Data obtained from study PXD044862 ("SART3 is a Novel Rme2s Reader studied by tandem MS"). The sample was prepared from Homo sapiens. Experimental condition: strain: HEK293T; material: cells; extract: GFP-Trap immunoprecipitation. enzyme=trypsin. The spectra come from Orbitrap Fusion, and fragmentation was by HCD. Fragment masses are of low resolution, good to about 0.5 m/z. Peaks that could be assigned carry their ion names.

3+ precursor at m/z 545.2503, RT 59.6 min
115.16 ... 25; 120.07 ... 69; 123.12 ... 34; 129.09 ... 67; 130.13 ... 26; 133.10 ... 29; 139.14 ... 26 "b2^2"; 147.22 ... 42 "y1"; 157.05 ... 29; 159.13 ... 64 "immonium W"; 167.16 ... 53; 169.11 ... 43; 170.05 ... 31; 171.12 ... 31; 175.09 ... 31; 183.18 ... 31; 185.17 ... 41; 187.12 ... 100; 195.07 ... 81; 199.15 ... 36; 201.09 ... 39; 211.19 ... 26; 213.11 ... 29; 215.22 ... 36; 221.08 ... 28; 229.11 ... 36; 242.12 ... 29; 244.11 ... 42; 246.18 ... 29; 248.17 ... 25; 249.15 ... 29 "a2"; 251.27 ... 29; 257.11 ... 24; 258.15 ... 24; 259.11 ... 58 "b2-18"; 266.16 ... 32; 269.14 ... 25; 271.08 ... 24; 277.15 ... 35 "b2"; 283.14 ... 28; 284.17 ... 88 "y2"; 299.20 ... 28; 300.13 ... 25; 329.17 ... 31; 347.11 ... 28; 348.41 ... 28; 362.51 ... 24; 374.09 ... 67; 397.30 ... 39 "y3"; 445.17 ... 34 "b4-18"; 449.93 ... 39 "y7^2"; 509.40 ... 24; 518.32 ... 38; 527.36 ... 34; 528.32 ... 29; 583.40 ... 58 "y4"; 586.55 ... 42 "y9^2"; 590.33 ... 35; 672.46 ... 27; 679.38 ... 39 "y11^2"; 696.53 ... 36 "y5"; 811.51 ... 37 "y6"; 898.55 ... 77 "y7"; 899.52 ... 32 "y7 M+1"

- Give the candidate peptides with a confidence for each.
  EM[Oxidation]DAC[Carbamidomethyl]LSDIWLHK 0.99

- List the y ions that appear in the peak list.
  y1, y2, y3, y4, y5, y6, y7, y9 and y11.